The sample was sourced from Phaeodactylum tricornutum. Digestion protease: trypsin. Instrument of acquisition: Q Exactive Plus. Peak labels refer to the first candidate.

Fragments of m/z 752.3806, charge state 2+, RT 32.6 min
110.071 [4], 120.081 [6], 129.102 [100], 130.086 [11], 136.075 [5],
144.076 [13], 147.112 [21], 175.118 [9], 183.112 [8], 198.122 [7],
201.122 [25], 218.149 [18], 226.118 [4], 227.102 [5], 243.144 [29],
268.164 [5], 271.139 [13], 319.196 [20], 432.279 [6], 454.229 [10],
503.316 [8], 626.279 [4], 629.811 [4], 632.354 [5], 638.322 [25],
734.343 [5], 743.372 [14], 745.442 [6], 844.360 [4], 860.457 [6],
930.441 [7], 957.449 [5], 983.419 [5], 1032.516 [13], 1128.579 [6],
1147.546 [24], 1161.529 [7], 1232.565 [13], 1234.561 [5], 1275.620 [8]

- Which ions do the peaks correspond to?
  [(129.102, "y1-H2O"), (130.086, "y1-NH3"), (147.112, "y1"), (201.122, "a2"), (218.149, "y2"), (319.196, "y3"), (432.279, "y4"), (454.229, "b4-H2O"), (503.316, "y5"), (626.279, "b6-H2O"), (629.811, "y12-NH3++"), (632.354, "y6"), (638.322, "y12++"), (743.372, "precursor-H2O++"), (745.442, "y7"), (983.419, "b9-H2O"), (1032.516, "y10"), (1147.546, "y11")]

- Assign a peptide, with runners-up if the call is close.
  EVKDGDDLEALTAK
Confidence in the match: firm, 99%
Next best: none in contention

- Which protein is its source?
  Molecular chaperone DnaK (PTTT1_LOCUS3338, A0A8J9T522), residues 253 to 266.

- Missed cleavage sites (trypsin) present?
  The enzyme failed to cut after K3, giving a count of 1.

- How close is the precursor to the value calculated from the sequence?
  The theoretical value, m/z 752.3805, yields a relative error of +0.2 ppm.

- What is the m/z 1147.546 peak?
  The peak at m/z 1147.546 is assigned to y11, which represents the last 11 residues (DGDDLEALTAK), charge 1+.